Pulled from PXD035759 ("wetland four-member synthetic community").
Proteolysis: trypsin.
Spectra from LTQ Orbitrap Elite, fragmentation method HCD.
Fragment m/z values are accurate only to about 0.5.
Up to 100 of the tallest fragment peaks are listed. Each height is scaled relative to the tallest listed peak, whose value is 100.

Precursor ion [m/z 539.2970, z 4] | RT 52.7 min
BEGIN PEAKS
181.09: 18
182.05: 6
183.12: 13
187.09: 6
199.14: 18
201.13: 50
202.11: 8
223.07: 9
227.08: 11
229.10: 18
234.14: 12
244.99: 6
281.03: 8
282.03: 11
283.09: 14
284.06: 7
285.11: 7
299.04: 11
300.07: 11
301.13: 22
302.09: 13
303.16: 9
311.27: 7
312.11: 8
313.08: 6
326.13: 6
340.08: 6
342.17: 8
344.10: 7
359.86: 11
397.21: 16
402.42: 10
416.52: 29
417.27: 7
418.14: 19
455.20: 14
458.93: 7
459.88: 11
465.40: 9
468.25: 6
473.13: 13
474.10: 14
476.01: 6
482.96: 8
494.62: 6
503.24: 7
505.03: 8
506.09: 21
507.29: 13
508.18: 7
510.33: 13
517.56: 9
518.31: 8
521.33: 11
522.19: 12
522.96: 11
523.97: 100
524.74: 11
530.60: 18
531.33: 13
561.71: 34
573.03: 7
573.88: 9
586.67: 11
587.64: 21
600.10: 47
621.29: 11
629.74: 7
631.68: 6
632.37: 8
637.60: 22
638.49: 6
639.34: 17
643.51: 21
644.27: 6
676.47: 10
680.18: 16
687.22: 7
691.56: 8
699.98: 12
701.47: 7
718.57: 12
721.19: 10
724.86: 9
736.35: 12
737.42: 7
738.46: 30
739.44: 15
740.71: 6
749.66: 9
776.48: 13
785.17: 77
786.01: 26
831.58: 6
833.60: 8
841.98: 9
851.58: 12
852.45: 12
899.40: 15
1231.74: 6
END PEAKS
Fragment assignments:
199.14  y3++
227.08  b2-H2O
234.14  y2
244.99  b2
340.08  b3-H2O
397.21  y3
455.20  b4-H2O
473.13  b4
482.96  y8++
510.33  y4
523.97  y13+++
561.71  y14+++
600.10  y15+++
621.29  y5-H2O
637.60  y16+++
639.34  y5
643.51  b11-H2O++
680.18  y11++
736.35  y12++
738.46  y6
739.44  y6 M+1
785.17  y13++
841.98  y14++
851.58  y7
899.40  y15++
Candidate: EDIDLPIKEHLIVELYSK (prob. 99%)
Calculated mass: 2153.1620 Da; Mass error: -1.4 ppm; Source protein: Small ribosomal subunit protein uS4 (rpsD, B8I807); Residues: 191-208; Precursor neutral mass: 2153.159 Da